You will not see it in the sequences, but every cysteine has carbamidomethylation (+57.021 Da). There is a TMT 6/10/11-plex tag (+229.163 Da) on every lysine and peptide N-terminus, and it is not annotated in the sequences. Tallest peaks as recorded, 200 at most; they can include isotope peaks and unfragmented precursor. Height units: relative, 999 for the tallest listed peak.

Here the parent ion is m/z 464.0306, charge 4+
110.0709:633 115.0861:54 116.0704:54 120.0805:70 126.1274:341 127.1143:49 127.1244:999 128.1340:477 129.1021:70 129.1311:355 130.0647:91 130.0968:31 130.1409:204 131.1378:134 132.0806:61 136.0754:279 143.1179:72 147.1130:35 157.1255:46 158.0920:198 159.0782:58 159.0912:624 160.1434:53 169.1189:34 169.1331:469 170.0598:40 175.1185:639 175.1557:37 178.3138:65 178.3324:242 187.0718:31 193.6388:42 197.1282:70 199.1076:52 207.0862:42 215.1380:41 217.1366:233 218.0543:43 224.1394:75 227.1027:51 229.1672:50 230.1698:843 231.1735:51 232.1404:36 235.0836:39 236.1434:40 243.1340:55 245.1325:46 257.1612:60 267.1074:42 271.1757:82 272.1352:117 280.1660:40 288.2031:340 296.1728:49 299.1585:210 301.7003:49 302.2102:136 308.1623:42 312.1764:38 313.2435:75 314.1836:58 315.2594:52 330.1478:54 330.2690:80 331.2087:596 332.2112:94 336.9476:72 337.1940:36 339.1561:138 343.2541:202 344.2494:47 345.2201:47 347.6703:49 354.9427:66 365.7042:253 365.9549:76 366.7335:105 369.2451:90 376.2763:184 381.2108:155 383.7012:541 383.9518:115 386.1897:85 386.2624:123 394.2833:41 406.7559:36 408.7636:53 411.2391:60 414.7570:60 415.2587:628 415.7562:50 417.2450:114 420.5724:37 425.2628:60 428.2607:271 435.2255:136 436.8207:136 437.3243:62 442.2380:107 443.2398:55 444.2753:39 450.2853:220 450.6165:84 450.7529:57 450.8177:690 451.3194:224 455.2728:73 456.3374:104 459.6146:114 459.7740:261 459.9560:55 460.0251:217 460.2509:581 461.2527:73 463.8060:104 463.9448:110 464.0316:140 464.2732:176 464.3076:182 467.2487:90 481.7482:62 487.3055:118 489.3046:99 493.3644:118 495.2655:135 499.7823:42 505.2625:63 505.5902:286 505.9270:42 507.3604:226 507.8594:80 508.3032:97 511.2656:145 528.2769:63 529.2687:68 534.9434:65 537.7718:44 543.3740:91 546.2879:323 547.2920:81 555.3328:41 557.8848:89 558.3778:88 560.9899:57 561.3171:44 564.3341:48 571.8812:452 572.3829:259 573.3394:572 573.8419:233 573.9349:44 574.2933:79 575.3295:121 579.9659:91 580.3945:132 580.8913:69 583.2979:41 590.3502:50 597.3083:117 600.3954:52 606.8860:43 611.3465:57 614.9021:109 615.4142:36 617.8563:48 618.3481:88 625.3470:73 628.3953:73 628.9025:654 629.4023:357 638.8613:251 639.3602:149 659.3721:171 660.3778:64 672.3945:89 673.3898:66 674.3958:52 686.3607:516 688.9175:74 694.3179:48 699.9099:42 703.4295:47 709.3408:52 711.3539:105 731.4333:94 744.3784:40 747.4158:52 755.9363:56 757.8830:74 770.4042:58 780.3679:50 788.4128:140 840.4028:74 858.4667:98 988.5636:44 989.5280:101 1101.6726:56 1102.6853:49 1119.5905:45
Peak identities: 175.1185 [y1], 331.2087 [y3], 460.2509 [y4], 597.3083 [y5], 299.1585 [y5++], 711.3539 [y6], 840.4028 [y7], 755.9363 [y11++], 343.2541 [b1], 456.3374 [b2], 543.3740 [b3], 450.8177 [b4++], 507.3604 [b5++], 571.8812 [b6++], 628.9025 [b7++], 508.3032 [b9+++], 158.0920 [y1-NH3], 257.1612 [y2-NH3], 314.1836 [y3-NH3], 442.2380 [y4-H2O], 347.6703 [y6-NH3++], 747.4158 [y11-NH3++], 688.9175 [b8-NH3++], 315.2594 [a1], 459.7740 [precursor-NH3++++], 464.0316 [precursor++++], 558.3778 [int ISK], 600.3954 [int KIE], 110.0709 [imm. H], 230.1698 [cleaved tag], 126.1274 [reporter], 127.1244 [reporter], 128.1340 [reporter], 129.1311 [reporter], 130.1409 [reporter], 131.1378 [reporter], 231.1735 [cleaved tag M+1], 332.2112 [y3 M+1], 443.2398 [y4-H2O M+1], 451.3194 [b4++ M+1], 460.0251 [precursor-NH3++++ M+1], 461.2527 [y4 M+1], 507.8594 [b5++ M+1], 572.3829 [b6++ M+1], 629.4023 [b7++ M+1]
Putative peptide: IISKIENHEGVR 99%
Monoisotopic mass: 1852.0936 Da; Share of listed intensity explained: 41%; Protein match: Pyruvate kinase PKM (PKM, P14618); Protein positions: 267-278; Species: Homo sapiens; Measured neutral mass: 1852.093 Da; Residues the ladder does not order: G10-V11

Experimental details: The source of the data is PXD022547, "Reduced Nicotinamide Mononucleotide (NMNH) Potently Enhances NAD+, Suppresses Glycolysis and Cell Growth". Material from Homo sapiens was analysed. Recorded for this sample: material: cultured cells. Protease for the digest: trypsin. Instrument and fragmentation method: Orbitrap Fusion Lumos, HCD.